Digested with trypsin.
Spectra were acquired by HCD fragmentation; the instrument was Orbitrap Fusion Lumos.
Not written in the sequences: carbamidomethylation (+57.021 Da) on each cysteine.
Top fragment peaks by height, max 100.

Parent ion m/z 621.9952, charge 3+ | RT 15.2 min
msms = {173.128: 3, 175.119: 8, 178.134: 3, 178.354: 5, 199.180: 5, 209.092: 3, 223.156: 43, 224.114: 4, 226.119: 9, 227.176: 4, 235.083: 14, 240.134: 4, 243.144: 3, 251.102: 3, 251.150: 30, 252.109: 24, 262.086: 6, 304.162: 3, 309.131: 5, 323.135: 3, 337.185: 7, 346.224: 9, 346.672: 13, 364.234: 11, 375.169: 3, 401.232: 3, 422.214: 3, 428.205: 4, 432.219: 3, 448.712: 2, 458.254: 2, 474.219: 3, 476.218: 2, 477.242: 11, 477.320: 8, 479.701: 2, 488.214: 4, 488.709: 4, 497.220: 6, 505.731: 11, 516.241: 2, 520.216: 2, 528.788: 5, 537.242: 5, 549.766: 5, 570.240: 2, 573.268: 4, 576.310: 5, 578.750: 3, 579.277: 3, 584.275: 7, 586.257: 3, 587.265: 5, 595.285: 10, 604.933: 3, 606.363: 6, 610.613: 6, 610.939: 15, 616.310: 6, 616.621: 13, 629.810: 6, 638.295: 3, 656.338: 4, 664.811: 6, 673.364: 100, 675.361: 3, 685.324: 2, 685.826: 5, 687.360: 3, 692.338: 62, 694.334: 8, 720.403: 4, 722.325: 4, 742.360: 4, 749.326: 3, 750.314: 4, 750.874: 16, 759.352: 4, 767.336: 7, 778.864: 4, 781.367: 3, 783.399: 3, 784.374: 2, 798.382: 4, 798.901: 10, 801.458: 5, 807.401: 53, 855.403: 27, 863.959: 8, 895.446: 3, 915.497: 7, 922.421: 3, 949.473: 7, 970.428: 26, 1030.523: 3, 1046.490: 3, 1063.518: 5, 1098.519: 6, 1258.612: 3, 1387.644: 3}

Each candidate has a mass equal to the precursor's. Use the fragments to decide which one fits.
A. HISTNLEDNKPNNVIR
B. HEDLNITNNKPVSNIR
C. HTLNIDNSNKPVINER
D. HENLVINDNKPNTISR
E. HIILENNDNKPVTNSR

E, HIILENNDNKPVTNSR.

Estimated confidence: almost certain, 99%
Marked peaks: 175.119: y1 | 477.242: y4 | 576.310: y5 | 673.364: y6 | 337.185: y6²⁺ | 801.458: y7 | 401.232: y7²⁺ | 915.497: y8 | 458.254: y8²⁺ | 1030.523: y9 | 1258.612: y11 | 629.810: y11²⁺ | 1387.644: y12 | 694.334: y12²⁺ | 750.874: y13²⁺ | 863.959: y15²⁺ | 251.150: b2 | 364.234: b3 | 477.320: b4 | 606.363: b5 | 720.403: b6 | 949.473: b8 | 1063.518: b9 | 656.338: y6-NH3 | 685.324: y12-H2O²⁺ | 742.360: y13-NH3²⁺ | 798.901: y14-NH3²⁺ | 346.224: b3-H2O | 1046.490: b9-NH3 | 223.156: a2 | 199.180: II-CO internal | 227.176: II internal | 243.144: NK internal
Probable second peptide in the scan: NHGIDTEKDYPYQER, 3+, precursor 622.29. Ions: 252.109: b2 | 304.162: y2 | 309.131: b3 | 422.214: b4 | 432.219: y3 | 537.242: b5 | 595.285: y4 | 692.338: y5 | 767.336: b7 | 855.403: y6 | 970.428: y7 | 1098.519: y8